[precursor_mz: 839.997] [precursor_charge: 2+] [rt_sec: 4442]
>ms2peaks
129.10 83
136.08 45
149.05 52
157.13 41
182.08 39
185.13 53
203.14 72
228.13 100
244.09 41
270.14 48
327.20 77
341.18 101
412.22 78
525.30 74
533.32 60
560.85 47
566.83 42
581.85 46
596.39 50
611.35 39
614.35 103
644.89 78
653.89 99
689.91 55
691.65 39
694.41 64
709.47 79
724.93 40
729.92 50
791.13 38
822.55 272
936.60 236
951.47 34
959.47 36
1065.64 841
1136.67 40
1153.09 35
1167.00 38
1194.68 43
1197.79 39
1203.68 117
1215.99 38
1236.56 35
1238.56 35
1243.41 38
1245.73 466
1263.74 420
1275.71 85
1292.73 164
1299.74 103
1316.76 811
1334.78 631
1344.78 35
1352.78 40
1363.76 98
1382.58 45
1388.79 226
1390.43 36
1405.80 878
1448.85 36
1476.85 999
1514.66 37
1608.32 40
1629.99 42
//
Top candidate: LNVLRIINEPTAAAIA
Reliability: 99%
Chemical formula: C75H131N21O22; Cleavages seen: 12 of 15; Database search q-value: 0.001; Stretches of unproven order: L1-N2, L4-R5, I15-A16
Interpreted peaks:
185.13 → y2-H2O+
203.14 → y2+
228.13 → b2+
244.09 → internal NE
270.14 → internal PTA
327.20 → b3+
341.18 → internal PTAA
412.22 → internal PTAAA
525.30 → internal PTAAAI
533.32 → b9++
581.85 → b10++
596.39 → b5+
611.35 → y12-H2O++
614.35 → y7+
694.41 → b13-H2O++
709.47 → b6+
729.92 → b14-H2O++
822.55 → b7+
936.60 → b8+
1065.64 → b9+
1245.73 → b11-H2O+
1263.74 → b11+
1316.76 → b12-H2O+
1334.78 → b12+
1352.78 → y13+
1388.79 → b13-NH3+
1405.80 → b13+
1448.85 → a14+
1476.85 → b14+

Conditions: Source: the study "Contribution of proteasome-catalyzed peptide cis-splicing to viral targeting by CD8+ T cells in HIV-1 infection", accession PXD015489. organism=Homo sapiens. Keep in mind that nobody digested this sample with a protease before measuring it. Instrument of acquisition: Orbitrap Fusion Lumos.